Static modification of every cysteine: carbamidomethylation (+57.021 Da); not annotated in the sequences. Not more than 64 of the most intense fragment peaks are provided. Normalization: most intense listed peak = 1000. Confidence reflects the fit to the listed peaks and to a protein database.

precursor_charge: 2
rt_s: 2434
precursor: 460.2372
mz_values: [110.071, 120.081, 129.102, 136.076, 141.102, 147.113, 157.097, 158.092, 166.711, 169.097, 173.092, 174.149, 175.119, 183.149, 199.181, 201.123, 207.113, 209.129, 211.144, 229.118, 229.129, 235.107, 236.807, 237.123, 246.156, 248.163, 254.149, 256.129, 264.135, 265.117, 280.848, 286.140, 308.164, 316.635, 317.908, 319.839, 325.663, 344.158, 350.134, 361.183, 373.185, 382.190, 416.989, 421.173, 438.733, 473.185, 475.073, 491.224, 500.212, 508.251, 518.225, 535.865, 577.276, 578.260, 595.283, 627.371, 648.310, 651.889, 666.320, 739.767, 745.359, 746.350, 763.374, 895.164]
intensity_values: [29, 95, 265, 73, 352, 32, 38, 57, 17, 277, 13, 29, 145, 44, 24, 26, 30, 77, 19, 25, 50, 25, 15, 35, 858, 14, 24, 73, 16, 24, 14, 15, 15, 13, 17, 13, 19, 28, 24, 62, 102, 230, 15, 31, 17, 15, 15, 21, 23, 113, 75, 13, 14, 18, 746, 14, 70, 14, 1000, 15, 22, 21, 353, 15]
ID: (carb)-LPASFDAR
Reliability: 99%
Mods: carbamylation on the N-terminus
Calculated mass: 918.4559 Da
Source protein: Cathepsin B (CTSB, P07858)
Protein positions: 80-87
Species: Homo sapiens
Identified fragments:
120.081: imm F
129.102: a1
141.102: internal-PA-CO
157.097: b1
158.092: y1-NH3
169.097: internal-PA
175.119: y1
207.113: internal-SF-CO
229.129: y2-NH3
235.107: internal-SF
246.156: y2
254.149: b2
256.129: internal-PAS
344.158: y3-NH3
350.134: internal-SFD
361.183: y3
373.185: y7-H2O 2+
382.190: y7 2+
421.173: internal-ASFD
491.224: y4-NH3
508.251: y4
518.225: internal-PASFD
577.276: y5-H2O
578.260: y5-NH3
595.283: y5
648.310: y6-H2O
666.320: y6
746.350: y7-NH3
763.374: y7

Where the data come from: The sample was taken from Homo sapiens. Recorded for this sample: clinical group: histologically normal; time: adult; material: lung; extract: basic reversed-phase peptide fractionation; method: basic reversed-phase fractionation, LTQ Orbitrap Velos; fraction: 07. The protease here was trypsin. Tandem mass spectra were obtained by HCD.